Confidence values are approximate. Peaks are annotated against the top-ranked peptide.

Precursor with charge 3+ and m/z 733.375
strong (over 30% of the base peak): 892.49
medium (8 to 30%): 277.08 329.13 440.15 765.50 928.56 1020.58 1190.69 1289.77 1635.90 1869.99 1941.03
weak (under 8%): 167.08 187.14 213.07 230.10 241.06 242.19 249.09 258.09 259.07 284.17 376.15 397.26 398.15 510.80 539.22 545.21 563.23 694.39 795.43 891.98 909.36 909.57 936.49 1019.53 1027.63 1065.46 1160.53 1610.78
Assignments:
| m/z | ion |
|---|---|
| 694.39 | y6 |
| 795.43 | y7 +T |
| 892.49 | y8 +P |
| 1020.58 | y9 +K |
| 510.80 | y9++ |
| 1190.69 | y11 +GL |
| 1289.77 | y12 +V |
| 1635.90 | y15 +C[Carbamidomethyl]SV |
| 891.98 | y16++ +F |
| 1869.99 | y17 +S |
| 1941.03 | y18 +A |
| 258.09 | b2 +C[Carbamidomethyl]P |
| 329.13 | b3 +A |
| 563.23 | b5 +SF |
| 909.36 | b8 +C[Carbamidomethyl]SV |
| 1065.46 | b10 +VG |
| 398.15 | b4-H2O |
| 545.21 | b5-H2O |
| 1160.53 | b11-H2O |
| 230.10 | a2 |
| 242.19 | LK internal |
Sequence: C[Carbamidomethyl]PASFC[Carbamidomethyl]SVVGLKPTYGLVSR
Assignment confidence: 99%
Elemental formula: C97H156N26O28S2 | Calculated mass: 2197.1024 Da | Bonds covered: 11 of 19 | Protein match: Glutamyl-tRNA(Gln) amidotransferase subunit A (gatA, A0A060HQ21) | Species: Nitrososphaera viennensis | Stretches of unproven order: C1-P2, C6-V8, Y15-R20

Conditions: Biological source: Nitrososphaera viennensis EN76. Recorded for this sample: strain: EN76; material: cells; treatment: copper limitation (TETA chelator); time: 13 days; extract: TRIzol protein extract. The protease here was trypsin. MS/MS acquired on Q Exactive Plus. Multiply charged fragments may be listed at their singly charged m/z, since the data were charge-deconvoluted.